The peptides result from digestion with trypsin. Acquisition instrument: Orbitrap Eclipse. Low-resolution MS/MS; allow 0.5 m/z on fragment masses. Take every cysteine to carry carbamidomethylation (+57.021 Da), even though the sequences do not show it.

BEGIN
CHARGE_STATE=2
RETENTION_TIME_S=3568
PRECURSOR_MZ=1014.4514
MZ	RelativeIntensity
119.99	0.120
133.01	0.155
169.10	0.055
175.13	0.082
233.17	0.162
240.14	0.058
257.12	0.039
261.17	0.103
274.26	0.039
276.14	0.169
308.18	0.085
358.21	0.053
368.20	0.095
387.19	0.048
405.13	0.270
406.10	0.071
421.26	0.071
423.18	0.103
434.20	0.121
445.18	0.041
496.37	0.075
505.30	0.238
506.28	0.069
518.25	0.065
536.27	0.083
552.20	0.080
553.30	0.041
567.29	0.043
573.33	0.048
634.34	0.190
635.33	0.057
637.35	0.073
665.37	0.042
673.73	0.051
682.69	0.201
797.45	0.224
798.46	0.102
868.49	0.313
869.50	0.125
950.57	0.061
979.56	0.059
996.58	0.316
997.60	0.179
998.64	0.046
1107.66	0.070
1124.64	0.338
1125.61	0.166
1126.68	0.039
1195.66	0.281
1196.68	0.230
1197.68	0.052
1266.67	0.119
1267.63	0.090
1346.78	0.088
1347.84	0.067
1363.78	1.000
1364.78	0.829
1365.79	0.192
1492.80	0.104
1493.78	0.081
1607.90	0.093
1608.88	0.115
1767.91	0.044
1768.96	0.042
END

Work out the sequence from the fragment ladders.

The uncharged mass of the precursor at m/z 1014.4514 (2+) is 2026.888 Da.

y ions in order from the C-terminus, measured from water plus a proton (19.018):
y1 175.13: +156.11 = R
y2 274.26: +99.13 = V
y3 434.20: +159.94 = C(+57.02)
y4 505.30: +71.10 = A
y5 634.34: +129.04 = E
y6 797.45: +163.11 = Y
y7 868.49: +71.04 = A
y8 996.58: +128.09 = K/Q
y9 1124.64: +128.06 = K/Q
y10 1195.66: +71.02 = A
y11 1266.67: +71.01 = A
y12 1363.78: +97.11 = P
y13 1492.80: +129.02 = E
y14 1607.90: +115.10 = D
y15 1767.91: +160.01 = C(+57.02)
Interval from the last y ion to the full peptide (MH+): 259.99 = possibly E + M, or F + L/I, or L/I + M(+15.99), or P + Y

b ladder, starting at 1.007 for a proton, read from the N-terminus:
b2 261.17: +260.16 = possibly E + M, or F + L/I, or L/I + M(+15.99), or P + Y
b3 421.26: +160.09 = C(+57.02)
b4 536.27: +115.01 = D
b5 665.37: +129.10 = E

These singly charged ions give only part of the sequence: <260.16>CDEPAA(K/Q)(K/Q)AYEACVR.

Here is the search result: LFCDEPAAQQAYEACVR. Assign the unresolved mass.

LF weighs 260.152, for the gap of 260.16.
Its calculated mass is 2026.888 Da, and the precursor gives 2026.888.

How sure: very high, 99%
Peak assignments: y12 (1363.78) | y12 M+1 (1364.78) | y9 (1124.64) | y8 (996.58) | y7 (868.49) | y10 (1195.66) | y4 (505.30) | y10 M+1 (1196.68) | y6 (797.45) | y12^2 (682.69) | y5 (634.34) | y8 M+1 (997.60) | y9 M+1 (1125.61) | a2 (233.17) | y7 M+1 (869.50) | y3 (434.20) | immonium F (119.99) | y11 (1266.67) | y14 M+1 (1608.88) | y13 (1492.80) | b2 (261.17) | y6 M+1 (798.46) | y14 (1607.90) | y11 M+1 (1267.63) | y12-NH3 (1346.78) | b4 (536.27) | y1 (175.13) | y13 M+1 (1493.78) | a5 (637.35) | b3 (421.26) | y9-NH3 (1107.66) | y4 M+1 (506.28) | y12-NH3 M+1 (1347.84) | b4-H2O (518.25) | y8-NH3 (979.56) | y5 M+1 (635.33) | y15 (1767.91) | b5 (665.37) | y15 M+1 (1768.96) | y2 (274.26)